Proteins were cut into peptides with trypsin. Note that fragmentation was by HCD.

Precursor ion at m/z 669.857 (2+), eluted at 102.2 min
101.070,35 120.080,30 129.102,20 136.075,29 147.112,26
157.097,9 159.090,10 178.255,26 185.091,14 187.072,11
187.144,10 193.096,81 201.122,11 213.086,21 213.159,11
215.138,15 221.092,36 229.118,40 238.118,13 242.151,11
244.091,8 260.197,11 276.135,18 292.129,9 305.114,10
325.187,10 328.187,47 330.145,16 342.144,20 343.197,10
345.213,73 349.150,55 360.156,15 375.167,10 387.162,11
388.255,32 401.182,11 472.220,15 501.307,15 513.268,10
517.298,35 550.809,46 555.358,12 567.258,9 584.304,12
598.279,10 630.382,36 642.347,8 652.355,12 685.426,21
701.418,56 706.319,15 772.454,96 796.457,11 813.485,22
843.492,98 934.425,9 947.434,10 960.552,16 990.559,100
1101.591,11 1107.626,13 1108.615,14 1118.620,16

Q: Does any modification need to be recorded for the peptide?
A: No, there is none to report.

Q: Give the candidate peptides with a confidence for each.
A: GYQFAAALEGALK (confident)

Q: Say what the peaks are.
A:
imm(Q)	101.07
imm(F)	120.08
y1-18	129.10
imm(Y)	136.08
y1	147.11
internal EG	187.07
a2	193.10
b2	221.09
internal GAL	242.15
y2	260.20
internal QF	276.14
internal YQ	292.13
b3	349.15
y4	388.26
y5	517.30
y11-18^2	550.81
b5	567.26
y6	630.38
y7	701.42
y8	772.45
y9	843.49
b9-17	934.43
y10	990.56
y11-17	1101.59
y11	1118.62

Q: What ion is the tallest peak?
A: It is y10 at m/z 990.559: the last 10 residues (FAAALEGALK), charge 1+.